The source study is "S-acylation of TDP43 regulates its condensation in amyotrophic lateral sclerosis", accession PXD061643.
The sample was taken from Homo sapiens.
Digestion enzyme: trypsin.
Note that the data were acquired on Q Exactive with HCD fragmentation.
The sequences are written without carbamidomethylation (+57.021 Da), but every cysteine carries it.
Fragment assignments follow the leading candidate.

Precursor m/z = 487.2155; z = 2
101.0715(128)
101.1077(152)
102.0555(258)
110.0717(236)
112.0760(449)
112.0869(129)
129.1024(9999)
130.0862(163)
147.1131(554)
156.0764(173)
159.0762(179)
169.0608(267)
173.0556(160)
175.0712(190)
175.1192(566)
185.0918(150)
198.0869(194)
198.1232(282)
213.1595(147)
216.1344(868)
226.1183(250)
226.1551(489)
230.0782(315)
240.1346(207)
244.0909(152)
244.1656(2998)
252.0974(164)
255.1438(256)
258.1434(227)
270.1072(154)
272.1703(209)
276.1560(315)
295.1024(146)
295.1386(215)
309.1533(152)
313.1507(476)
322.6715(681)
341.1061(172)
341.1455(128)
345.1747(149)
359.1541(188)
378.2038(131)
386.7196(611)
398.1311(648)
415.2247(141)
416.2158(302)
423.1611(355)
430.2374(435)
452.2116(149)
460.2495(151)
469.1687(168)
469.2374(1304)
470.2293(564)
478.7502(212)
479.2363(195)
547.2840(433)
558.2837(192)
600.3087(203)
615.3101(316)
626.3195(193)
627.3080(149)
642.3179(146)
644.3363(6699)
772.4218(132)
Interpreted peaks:
* 147.1131 = y1 +K
* 244.1656 = y2 +P
* 416.2158 = y4 +GD
* 558.2837 = y6 +AA
* 615.3101 = y7 +G
* 244.0909 = b3 +EGG
* 129.1024 = y1-18
* 130.0862 = y1-17
* 226.1551 = y2-18
* 469.2374 = y5-18
* 470.2293 = y5-17
* 169.0608 = b2-18
* 341.1061 = b4-18
* 398.1311 = b5-18
* 469.1687 = b6-18
* 102.0555 = a1
* 159.0762 = a2
* 230.0782 = int(GGD)
* 270.1072 = int(GDP)
* 341.1455 = int(AGDP)
* 101.1077 = imm(K)
Top candidate: EGGDGAAGDPK (confidence 99%)
Modified residues: none
Monoisotopic mass: 972.4149 Da
Precursor mass error: +1.6 ppm
Share of listed intensity explained: 52%
Cleavages seen: 6 of 10
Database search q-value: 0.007
Source protein: 28 kDa heat- and acid-stable phosphoprotein (PDAP1, Q13442)
Residues: 42-52
Species: Homo sapiens
Precursor neutral mass: 972.416 Da
Order not fixed by the main ion series: E1-G3, G8-D9